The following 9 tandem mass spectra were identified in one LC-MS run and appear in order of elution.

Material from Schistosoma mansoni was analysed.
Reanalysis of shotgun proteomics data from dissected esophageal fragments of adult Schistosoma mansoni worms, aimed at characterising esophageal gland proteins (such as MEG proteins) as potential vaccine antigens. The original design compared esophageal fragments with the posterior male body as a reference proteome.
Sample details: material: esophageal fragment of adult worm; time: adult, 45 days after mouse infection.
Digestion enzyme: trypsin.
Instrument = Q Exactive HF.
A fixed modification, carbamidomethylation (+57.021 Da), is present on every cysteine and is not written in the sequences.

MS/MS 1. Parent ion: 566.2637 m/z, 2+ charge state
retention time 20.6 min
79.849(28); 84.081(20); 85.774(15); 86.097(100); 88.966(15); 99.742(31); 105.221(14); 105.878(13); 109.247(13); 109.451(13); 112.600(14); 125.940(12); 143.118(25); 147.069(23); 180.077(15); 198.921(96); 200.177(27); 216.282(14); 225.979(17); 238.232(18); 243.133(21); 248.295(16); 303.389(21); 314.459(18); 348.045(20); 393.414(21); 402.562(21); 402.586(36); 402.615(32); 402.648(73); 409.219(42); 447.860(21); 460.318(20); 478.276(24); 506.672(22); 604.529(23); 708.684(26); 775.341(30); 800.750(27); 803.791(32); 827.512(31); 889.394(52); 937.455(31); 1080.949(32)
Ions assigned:
409.22  y3
775.34  y6
889.39  y7
243.13  b2
86.10  Imm-L/I
Best candidate: LENNHDSFR, 90%
Residues whose order the peaks leave open: L1-E2, N4-D6, S7-R9

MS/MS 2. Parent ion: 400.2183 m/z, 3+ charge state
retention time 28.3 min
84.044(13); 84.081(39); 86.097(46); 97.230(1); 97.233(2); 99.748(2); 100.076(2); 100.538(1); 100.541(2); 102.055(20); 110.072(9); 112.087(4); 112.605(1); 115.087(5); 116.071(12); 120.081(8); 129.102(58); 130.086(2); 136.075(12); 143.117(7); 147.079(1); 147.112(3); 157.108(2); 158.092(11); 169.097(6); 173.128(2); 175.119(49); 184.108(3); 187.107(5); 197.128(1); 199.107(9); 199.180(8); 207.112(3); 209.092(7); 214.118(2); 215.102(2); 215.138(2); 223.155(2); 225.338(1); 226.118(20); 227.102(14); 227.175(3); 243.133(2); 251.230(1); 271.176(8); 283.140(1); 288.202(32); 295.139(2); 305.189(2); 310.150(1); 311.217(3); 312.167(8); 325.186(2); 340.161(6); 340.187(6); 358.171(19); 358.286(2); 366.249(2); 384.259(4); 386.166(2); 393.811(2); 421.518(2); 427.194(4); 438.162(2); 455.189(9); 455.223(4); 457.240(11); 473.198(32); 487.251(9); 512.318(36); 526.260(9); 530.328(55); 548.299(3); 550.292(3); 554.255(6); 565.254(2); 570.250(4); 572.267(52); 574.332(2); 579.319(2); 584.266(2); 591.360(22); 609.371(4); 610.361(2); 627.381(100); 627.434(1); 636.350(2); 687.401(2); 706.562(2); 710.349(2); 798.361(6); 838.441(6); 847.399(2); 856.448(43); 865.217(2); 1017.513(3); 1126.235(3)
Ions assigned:
175.12  y1
288.20  y2
530.33  y4
627.38  y5
856.45  y8
550.29  y10 2+
215.10  b2
457.24  b5
572.27  b6
798.36  b8
157.11  y1-H2O
158.09  y1-NH3
271.18  y2-NH3
384.26  y3-NH3
512.32  y4-H2O
609.37  y5-H2O
305.19  y5-H2O 2+
838.44  y8-H2O
325.19  b3-H2O
554.26  b6-H2O
187.11  a2
199.11  int. PE-CO
199.18  int. LI-CO
209.09  int. PE-H2O
215.14  int. EL-CO
227.10  int. PE
227.18  int. LI
243.13  int. EL
340.19  int. PEL
358.17  int. DKGG
84.04  Imm-E-H2O
84.08  Imm-K-NH3
86.10  Imm-L/I
102.06  Imm-E
112.09  Imm-R-NH3
Best candidate: VDKGGDPELIR, 99%
Residues whose order the peaks leave open: none

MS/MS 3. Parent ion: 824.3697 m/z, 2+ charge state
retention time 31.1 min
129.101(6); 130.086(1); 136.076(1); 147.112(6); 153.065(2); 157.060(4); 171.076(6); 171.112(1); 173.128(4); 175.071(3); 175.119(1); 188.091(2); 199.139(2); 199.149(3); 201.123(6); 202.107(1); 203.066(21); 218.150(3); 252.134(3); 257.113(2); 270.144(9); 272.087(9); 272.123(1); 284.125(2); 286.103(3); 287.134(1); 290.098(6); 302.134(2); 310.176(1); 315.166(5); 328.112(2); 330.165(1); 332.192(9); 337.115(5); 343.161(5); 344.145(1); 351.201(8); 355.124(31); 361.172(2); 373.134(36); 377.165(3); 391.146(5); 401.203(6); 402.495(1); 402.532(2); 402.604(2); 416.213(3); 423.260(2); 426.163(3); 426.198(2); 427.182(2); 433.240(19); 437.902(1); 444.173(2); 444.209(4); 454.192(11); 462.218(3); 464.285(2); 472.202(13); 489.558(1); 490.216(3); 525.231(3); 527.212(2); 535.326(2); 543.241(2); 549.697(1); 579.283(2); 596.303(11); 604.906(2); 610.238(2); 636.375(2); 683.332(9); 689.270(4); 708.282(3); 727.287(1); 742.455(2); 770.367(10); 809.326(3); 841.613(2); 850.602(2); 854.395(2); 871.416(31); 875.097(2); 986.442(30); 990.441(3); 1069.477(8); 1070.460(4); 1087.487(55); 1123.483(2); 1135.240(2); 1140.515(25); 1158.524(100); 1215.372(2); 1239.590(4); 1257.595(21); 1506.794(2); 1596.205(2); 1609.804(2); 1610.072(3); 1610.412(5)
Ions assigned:
147.11  y1
218.15  y2
332.19  y3
433.24  y4
596.30  y5
683.33  y6
770.37  y7
871.42  y8
986.44  y9
1087.49  y10
1158.52  y11
1257.60  y12
203.07  b2
290.10  b3
391.15  b4
490.22  b5
129.10  y1-H2O
130.09  y1-NH3
201.12  y2-NH3
315.17  y3-NH3
416.21  y4-NH3
854.40  y8-NH3
1069.48  y10-H2O
1070.46  y10-NH3
1140.52  y11-H2O
1239.59  y12-H2O
272.09  b3-H2O
373.13  b4-H2O
472.20  b5-H2O
543.24  b6-H2O
175.07  a2
462.22  a5
171.11  int. VA
287.13  int. TNA
136.08  Imm-Y
Best candidate: SDSTVATDTSSYTNAK, 99%
Residues whose order the peaks leave open: S1-D2

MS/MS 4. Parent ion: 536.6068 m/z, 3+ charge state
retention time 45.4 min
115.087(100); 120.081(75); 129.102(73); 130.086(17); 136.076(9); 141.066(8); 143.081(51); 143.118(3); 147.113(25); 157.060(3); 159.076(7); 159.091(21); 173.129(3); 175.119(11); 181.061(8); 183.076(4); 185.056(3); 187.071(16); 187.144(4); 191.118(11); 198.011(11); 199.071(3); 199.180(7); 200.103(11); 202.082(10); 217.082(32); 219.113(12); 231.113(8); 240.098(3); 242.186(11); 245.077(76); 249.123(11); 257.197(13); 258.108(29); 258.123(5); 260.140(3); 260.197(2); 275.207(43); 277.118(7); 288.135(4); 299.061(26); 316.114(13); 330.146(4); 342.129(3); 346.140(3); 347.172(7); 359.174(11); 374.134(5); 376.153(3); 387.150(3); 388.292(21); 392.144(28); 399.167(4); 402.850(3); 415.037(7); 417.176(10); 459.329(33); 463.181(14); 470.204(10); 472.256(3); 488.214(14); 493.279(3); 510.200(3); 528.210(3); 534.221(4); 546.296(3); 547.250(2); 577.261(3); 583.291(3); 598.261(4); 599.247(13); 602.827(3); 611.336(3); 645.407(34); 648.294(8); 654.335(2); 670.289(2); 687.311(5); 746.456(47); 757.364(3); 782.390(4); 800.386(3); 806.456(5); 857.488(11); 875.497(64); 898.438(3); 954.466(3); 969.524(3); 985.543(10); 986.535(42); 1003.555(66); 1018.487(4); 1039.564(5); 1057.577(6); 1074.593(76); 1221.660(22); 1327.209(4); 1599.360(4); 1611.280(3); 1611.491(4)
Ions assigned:
147.11  y1
275.21  y2
388.29  y3
459.33  y4
645.41  y5
746.46  y6
875.50  y7
1003.56  y8
1074.59  y9
1221.66  y10
611.34  y10 2+
143.08  b2
258.11  b3
387.15  b4
534.22  b5
129.10  y1-H2O
130.09  y1-NH3
257.20  y2-H2O
857.49  y7-H2O
985.54  y8-H2O
986.54  y8-NH3
493.28  y8-H2O 2+
602.83  y10-NH3 2+
240.10  b3-H2O
115.09  a2
159.08  int. AD-CO
187.07  int. AD
191.12  int. FA-CO
200.10  int. AQ
217.08  int. DE-CO
219.11  int. FA
242.19  int. IK
245.08  int. DE
249.12  int. EF-CO
258.12  int. WA
260.14  int. TW-CO
277.12  int. EF
288.14  int. TW
316.11  int. ADE
347.17  int. FAQ
359.17  int. TWA
374.13  int. DEF-H2O
392.14  int. DEF
399.17  int. ETW-H2O
417.18  int. ETW
463.18  int. ADEF
472.26  int. TWAI
488.21  int. ETWA
120.08  Imm-F
159.09  Imm-W
Best candidate: AADEFAQETWAIKK, 99%
Residues whose order the peaks leave open: none

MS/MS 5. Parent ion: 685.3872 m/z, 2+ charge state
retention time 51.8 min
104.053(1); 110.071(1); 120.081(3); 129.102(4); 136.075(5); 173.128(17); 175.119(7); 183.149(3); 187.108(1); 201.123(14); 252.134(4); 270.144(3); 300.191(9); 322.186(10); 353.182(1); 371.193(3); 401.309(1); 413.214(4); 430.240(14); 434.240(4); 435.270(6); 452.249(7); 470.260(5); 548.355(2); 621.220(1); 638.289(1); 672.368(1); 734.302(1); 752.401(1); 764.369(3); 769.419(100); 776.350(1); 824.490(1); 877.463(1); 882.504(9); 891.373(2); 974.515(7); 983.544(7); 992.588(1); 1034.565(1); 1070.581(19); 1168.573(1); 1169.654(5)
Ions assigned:
175.12  y1
430.24  y4
672.37  y6
769.42  y7
882.50  y8
983.54  y9
1070.58  y10
1169.65  y11
201.12  b2
300.19  b3
413.21  y4-NH3
470.26  b5-H2O
173.13  a2
187.11  int. VS
Best candidate: SIVSTIPIEPASR, 99%
Residues whose order the peaks leave open: S1-I2, I8-E9, P10-S12

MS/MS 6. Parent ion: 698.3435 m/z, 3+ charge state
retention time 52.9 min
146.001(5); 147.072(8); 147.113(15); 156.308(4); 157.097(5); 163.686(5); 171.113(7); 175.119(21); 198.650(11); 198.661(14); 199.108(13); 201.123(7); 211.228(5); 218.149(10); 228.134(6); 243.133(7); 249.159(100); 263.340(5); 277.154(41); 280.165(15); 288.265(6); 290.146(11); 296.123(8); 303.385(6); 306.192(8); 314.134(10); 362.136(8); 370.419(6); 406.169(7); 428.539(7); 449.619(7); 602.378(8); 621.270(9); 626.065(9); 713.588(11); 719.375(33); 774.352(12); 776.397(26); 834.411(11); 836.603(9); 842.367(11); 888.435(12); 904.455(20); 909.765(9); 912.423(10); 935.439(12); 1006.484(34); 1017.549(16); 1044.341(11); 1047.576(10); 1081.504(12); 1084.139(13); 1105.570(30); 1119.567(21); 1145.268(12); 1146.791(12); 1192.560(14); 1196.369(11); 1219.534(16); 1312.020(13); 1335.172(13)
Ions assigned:
147.11  y1
218.15  y2
719.38  y6
776.40  y7
904.46  y8
1192.56  y11
277.15  b2
201.12  y2-NH3
249.16  a2
296.12  int. PSE-H2O
314.13  int. PSE
Best candidate: LYPTPSELNSSQGDCIIAK, 90%
Residues whose order the peaks leave open: L1-Y2, P3-L8, N9-S11, D14-I17

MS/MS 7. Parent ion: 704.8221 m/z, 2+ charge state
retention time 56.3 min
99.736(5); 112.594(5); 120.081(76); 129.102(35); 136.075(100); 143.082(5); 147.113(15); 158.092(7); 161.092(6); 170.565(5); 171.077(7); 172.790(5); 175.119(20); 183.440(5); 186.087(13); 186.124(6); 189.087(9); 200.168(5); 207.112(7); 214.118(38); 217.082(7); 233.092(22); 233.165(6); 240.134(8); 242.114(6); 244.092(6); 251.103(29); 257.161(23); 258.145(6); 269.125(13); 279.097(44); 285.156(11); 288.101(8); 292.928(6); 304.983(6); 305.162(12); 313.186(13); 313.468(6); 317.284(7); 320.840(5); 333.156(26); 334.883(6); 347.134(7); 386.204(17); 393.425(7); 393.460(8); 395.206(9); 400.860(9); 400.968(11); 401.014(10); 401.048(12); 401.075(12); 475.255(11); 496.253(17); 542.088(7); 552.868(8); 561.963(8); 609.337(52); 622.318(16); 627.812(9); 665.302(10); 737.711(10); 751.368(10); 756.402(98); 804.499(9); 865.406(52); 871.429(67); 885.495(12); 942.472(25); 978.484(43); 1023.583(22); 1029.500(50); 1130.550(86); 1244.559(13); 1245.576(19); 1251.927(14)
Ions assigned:
175.12  y1
395.21  y3
496.25  y4
609.34  y5
756.40  y6
871.43  y7
942.47  y8
1029.50  y9
1130.55  y10
1245.58  y11
279.10  b2
158.09  y1-NH3
251.10  a2
161.09  int. TS-CO
171.08  int. TS-H2O
189.09  int. TS
217.08  int. DT
120.08  Imm-F
136.08  Imm-Y
Best candidate: YDTSADFLTYGR, 99%
Residues whose order the peaks leave open: Y10-G11
Further peaks fit a co-eluting peptide: VGGAFINEFAEQK, 2+, precursor 705.36. Ions: y1 147.11, b3 214.12, b4 285.16, y4 475.26, y5 622.32, y6 751.37, y7 865.41, y8 978.48

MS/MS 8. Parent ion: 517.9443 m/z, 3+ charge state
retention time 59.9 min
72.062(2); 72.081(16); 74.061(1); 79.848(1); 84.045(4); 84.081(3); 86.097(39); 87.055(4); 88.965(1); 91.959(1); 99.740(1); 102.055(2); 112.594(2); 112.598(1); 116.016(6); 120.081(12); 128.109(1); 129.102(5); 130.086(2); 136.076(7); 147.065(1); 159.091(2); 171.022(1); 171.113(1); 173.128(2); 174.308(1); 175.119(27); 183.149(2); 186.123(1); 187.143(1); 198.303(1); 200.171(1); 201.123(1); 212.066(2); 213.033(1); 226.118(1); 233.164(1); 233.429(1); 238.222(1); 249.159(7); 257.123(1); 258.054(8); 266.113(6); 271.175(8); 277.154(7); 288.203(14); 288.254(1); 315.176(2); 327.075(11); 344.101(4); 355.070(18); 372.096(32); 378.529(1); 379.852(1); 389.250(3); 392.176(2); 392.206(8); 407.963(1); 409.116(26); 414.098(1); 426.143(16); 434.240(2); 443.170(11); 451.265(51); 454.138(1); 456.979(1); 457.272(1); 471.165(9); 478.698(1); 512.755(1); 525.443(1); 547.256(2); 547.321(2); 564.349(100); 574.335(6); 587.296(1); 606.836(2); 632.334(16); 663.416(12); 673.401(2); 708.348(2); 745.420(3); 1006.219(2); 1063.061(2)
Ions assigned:
175.12  y1
288.20  y2
389.25  y3
632.33  y6
745.42  y7
271.18  y2-NH3
186.12  y3-H2O 2+
233.16  a2
72.08  Imm-V
74.06  Imm-T
86.10  Imm-L/I
87.06  Imm-N
120.08  Imm-F
Best candidate: FISM[Oxidation]VNVLGADTLR, 90%
Residues whose order the peaks leave open: F1-V7, G9-D11

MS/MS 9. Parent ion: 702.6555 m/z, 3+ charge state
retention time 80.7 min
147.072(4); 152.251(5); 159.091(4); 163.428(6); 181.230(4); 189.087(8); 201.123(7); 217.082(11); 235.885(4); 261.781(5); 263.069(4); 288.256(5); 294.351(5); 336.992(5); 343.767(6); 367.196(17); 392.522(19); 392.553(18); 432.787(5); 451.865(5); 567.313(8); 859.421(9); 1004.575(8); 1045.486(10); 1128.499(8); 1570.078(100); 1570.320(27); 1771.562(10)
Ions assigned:
367.20  y3
567.31  y5
859.42  y7
1045.49  y9
217.08  b2
189.09  a2
Best candidate: SEIDLQDIM[Oxidation]DAYESIYGK, 90%
Residues whose order the peaks leave open: S1-E2, I3-M9, D10-A11, Y12-E13, S14-I15, Y16-K18